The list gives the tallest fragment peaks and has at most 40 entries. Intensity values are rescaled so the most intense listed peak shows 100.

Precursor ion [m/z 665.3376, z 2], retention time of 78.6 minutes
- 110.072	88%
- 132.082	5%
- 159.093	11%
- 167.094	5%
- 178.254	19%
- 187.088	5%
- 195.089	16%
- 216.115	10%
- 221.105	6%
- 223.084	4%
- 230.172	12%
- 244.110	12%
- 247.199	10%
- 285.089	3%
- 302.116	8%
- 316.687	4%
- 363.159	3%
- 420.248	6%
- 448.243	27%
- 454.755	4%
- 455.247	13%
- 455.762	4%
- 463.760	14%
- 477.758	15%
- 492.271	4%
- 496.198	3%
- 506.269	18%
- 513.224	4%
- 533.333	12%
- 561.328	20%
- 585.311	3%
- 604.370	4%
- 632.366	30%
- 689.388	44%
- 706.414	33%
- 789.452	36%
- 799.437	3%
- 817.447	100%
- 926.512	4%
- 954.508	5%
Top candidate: [+229.1629]-W[+31.9898]LAGQHGWN
ID confidence: 90%
Mods: a TMT 6/10/11-plex tag on the N-terminus and dioxidation on W1
Chemical formula: C58[13C]4H85N16[15N]O16
Calculated mass: 1328.6465 Da
Precursor mass error: +10.7 ppm
Share of listed intensity explained: 78%
Cleavages seen: 7 of 8
Protein match: Putative formate dehydrogenase formation protein FdhE (Dhaf_4268, B8FUK3)
Measured neutral mass: 1328.661 Da
Order taken from the database: W8-N9
Peak labels: 110.07 = immonium H; 159.09 = immonium W; 167.09 = internal HG-CO; 195.09 = internal HG; 216.12 = internal GW-CO; 230.17 = tag ion; 244.11 = internal GW; 302.12 = y2-NH3; 420.25 = a1; 448.24 = b1; 477.76 = b6++; 496.20 = y4-NH3; 506.27 = b7++; 513.22 = y4; 533.33 = a2; 561.33 = b2; 604.37 = a3; 632.37 = b3; 689.39 = b4; 789.45 = a5; 799.44 = b5-H2O; 817.45 = b5; 926.51 = a6; 954.51 = b6

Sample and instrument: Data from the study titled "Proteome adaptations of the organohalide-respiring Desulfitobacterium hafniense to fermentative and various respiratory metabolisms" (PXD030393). The sample comes from Desulfitobacterium hafniense DCB-2. Sample conditions: strain: DCB-2; material: cells; extract: OFF-Gel peptide fraction; fraction: 09. Protein digestion was performed with trypsin. Acquisition details: instrument Orbitrap Fusion Lumos, fragmentation HCD.